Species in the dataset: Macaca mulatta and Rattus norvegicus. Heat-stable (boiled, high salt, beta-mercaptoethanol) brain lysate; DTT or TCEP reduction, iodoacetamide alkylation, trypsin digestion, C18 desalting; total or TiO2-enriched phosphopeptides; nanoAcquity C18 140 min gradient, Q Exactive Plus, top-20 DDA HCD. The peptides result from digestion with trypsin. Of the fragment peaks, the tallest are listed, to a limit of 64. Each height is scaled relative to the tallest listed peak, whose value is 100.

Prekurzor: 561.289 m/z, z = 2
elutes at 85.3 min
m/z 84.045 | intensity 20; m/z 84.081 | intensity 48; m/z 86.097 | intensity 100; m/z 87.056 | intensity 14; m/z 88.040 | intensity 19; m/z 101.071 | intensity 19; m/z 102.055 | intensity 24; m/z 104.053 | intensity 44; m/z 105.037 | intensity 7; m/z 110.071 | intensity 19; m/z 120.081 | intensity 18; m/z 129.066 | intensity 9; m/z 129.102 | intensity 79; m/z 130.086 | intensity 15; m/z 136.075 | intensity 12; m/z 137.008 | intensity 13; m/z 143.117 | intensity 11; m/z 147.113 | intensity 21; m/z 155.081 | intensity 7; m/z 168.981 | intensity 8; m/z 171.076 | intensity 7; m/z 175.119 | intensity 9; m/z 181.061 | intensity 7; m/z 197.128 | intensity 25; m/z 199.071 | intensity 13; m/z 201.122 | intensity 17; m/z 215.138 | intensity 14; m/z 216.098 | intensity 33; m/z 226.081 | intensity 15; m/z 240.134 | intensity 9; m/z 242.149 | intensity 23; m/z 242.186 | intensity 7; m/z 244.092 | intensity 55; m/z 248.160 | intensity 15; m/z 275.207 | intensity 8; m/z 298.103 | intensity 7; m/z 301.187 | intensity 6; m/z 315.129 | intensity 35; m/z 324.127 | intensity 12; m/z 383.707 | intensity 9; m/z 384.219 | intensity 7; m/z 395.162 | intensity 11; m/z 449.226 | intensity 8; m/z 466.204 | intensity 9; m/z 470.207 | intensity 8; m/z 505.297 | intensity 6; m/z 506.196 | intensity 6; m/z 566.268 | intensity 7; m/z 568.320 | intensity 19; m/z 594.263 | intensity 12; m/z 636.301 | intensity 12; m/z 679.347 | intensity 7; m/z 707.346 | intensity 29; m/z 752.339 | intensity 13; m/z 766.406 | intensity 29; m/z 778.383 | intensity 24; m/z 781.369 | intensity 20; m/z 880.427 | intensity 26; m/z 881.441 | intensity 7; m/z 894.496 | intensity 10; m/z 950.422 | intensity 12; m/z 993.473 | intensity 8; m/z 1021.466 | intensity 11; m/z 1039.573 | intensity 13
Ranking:
- (pyro)-QIMGGFKETK, probability 99%
Modified residues: cyclisation to pyroglutamate on the N-terminus | Theoretical neutral mass: 1120.5587 Da | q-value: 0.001
Ion assignments: {"a_1": 84.05, "K-NH3 immonium": 84.08, "L/I immonium": 86.10, "Q immonium": 101.07, "E immonium": 102.06, "M immonium": 104.05, "F immonium": 120.08, "y_1-H2O": 129.10, "y_1-NH3": 130.09, "y_1": 147.11, "a_2": 197.13, "y_2": 248.16, "y_7^2": 383.71, "y_8^2": 449.23, "b_5": 470.21, "y_4": 505.30, "y_7": 766.41, "y_8-NH3": 880.43}